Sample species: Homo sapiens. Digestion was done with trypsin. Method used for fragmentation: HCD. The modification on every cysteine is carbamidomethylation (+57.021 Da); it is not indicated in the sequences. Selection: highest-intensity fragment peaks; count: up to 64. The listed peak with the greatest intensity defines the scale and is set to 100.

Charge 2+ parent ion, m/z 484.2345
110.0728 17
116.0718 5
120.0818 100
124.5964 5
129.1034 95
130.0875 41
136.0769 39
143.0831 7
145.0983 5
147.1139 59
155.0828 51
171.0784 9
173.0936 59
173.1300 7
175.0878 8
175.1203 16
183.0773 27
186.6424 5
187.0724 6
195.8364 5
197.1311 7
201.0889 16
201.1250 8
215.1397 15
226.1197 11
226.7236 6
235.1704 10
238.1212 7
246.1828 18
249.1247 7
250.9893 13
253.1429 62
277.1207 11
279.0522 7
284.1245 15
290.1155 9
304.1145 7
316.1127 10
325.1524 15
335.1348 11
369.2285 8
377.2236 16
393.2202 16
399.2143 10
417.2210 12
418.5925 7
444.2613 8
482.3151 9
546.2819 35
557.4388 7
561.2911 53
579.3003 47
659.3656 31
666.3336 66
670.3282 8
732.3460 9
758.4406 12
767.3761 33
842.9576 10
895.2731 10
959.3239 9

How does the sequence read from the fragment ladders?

Precursor m/z 484.2345 at 2+ works out to 966.454 Da neutral mass.

The y-ion series, read from the C-terminus, with a start of 19.018 (water plus a proton):
y1 147.1139: +128.0961 = K
y2 246.1828: +99.0689 = V
y3 393.2202: +147.0374 = M(+15.99)
y4 579.3003: +186.0801 = W
y5 666.3336: +87.0333 = S
y6 767.3761: +101.0425 = T
Taking the last y ion from MH+ leaves 200.09 = possibly A + E (order not shown)

Together the steps give [200.09]TSWM[Oxidation]VK, with each open stretch written as its mass.

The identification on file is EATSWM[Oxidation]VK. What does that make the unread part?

200.09 Da is EA, whose residues add up to 200.080.
The peptide's calculated mass is 966.448 Da.

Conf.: high, 99%
Fragment ions: 129.1034 y1-H2O; 130.0875 y1-NH3; 147.1139 y1; 173.0936 a2; 183.0773 b2-H2O; 201.0889 b2; 246.1828 y2; 284.1245 b3-H2O; 393.2202 y3; 561.2911 y4-H2O; 579.3003 y4; 666.3336 y5; 767.3761 y6